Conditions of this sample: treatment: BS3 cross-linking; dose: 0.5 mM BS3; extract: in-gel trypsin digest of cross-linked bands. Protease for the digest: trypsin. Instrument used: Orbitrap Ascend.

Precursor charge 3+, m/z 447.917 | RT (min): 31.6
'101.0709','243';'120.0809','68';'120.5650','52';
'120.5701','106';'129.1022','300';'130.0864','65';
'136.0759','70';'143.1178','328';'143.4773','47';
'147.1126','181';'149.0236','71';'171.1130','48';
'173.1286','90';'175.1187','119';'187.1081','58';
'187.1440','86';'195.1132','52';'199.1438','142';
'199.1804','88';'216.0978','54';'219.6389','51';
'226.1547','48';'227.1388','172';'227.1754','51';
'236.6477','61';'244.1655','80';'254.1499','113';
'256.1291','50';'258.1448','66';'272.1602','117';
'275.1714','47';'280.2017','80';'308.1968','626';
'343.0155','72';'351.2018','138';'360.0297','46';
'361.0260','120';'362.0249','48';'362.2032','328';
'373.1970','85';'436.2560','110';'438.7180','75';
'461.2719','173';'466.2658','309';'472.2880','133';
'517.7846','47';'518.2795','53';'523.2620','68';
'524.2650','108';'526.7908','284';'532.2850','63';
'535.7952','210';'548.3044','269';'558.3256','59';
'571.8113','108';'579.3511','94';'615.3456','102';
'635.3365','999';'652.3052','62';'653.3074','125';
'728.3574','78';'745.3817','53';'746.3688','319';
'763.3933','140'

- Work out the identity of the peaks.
  y1 147.1126, y2 275.1714, y3 362.2032, y4 461.2719, y5 548.3044, y6 635.3365, y7 763.3933, y10^2+ 535.7952, b1 171.1130, b2 272.1602, b4 466.2658, b5 579.3511, y1-H2O 129.1022, y1-NH3 130.0864, y2-NH3 258.1448, y7-H2O 745.3817, y7-NH3 746.3688, y7-H2O^2+ 373.1970, y10-H2O^2+ 526.7908, b2-H2O 254.1499, b3-H2O 351.2018, a1 143.1178, a2 244.1655, int SV 187.1081, int PP 195.1132, int QS 216.0978, int PPL 308.1968, int PPLQ 436.2560, immonium Q 101.0709

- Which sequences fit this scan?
  (+57.02)-LTPPLQSSVSQK
ID confidence: 0.90